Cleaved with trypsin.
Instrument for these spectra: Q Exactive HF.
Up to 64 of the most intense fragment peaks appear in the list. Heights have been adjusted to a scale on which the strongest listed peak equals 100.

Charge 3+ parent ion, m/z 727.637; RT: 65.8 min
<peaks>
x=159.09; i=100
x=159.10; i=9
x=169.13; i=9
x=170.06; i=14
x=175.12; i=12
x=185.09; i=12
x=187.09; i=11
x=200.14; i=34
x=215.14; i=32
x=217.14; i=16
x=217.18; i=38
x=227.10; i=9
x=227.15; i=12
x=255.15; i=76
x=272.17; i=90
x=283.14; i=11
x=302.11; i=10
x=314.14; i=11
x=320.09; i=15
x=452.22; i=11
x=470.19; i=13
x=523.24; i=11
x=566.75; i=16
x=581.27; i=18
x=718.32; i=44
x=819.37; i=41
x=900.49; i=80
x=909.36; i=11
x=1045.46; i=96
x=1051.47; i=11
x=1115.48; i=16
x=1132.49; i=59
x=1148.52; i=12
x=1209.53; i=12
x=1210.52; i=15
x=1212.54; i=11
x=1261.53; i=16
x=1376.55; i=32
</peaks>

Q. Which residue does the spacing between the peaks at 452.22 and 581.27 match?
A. The gap is 129.05, which matches glutamate (E), residue mass 129.04.

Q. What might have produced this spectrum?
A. WLGM(ox)DWDESPETHENYR
ID confidence: 99%

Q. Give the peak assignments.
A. 159.09 -> immonium W; 1045.46 -> y8; 272.17 -> a2; 1132.49 -> y9; 718.32 -> y5; 819.37 -> y6; 1376.55 -> y11; 581.27 -> y4; 1115.48 -> y9-NH3; 1261.53 -> y10; 566.75 -> y9 2+; 320.09 -> int. GM(ox)D; 175.12 -> y1; 185.09 -> int. SP; 523.24 -> y8 2+; 314.14 -> int. ESP; 452.22 -> y3; 302.11 -> int. DW; 227.10 -> int. PE

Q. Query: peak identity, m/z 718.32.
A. m/z 718.32 is identified as y5, representing the last 5 residues (HENYR), charge 1+.

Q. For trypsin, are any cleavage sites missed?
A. No missed cleavages.

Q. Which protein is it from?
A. Glutamate--tRNA ligase (gltX, Q8DVX9), residues 65 to 81.